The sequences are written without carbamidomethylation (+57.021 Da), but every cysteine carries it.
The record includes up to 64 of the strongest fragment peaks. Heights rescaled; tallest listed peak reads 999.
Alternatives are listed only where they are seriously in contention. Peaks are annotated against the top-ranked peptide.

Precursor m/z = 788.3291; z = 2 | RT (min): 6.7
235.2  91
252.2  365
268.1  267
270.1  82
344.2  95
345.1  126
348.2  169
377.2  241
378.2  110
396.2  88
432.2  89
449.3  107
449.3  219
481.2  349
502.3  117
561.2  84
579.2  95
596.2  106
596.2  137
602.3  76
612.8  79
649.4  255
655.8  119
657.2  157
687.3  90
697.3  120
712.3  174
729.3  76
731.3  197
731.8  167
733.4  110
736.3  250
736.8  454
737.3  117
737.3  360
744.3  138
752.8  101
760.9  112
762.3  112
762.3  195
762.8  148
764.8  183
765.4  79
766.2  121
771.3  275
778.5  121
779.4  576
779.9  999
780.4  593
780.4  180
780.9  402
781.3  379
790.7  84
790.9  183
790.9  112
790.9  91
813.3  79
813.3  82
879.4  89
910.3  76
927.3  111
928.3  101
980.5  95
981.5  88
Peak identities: 449.3 y4 | 649.4 y6 +LS | 879.4 y8 +DD | 980.5 y9 +T | 731.3 y13++ | 252.2 b2 +NH | 481.2 b4 +ND | 596.2 b5 +D | 697.3 b6 +T | 927.3 b8 +DD | 432.2 y4-NH3 | 235.2 b2-NH3 | 348.2 b3-H2O | 579.2 b5-NH3 | 910.3 b8-NH3 | 779.4 prec-H2O++
Peptide call: NHNDDTDDLSNSTK, secure, 99%
Mods: none
Formula: C60H94N20O30
Share of listed intensity explained: 26%
Source protein: DNA-binding protein REB1 (REB1, P21538)
Location: 302-315
Species: Saccharomyces cerevisiae
Observed mass: 1574.644 Da
Order not fixed by the main ion series: N3-D4, L9-S10, N11-K14

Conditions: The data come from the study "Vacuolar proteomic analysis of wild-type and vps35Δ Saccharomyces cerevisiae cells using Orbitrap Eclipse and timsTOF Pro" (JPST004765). The sample derives from Saccharomyces cerevisiae. Sample details: strain: BY4741; material: isolated vacuoles; genotype: vps35 deletion; time: stationary phase. Peptides were produced with trypsin as the protease. Fragment masses are of low resolution, good to about 0.5 m/z.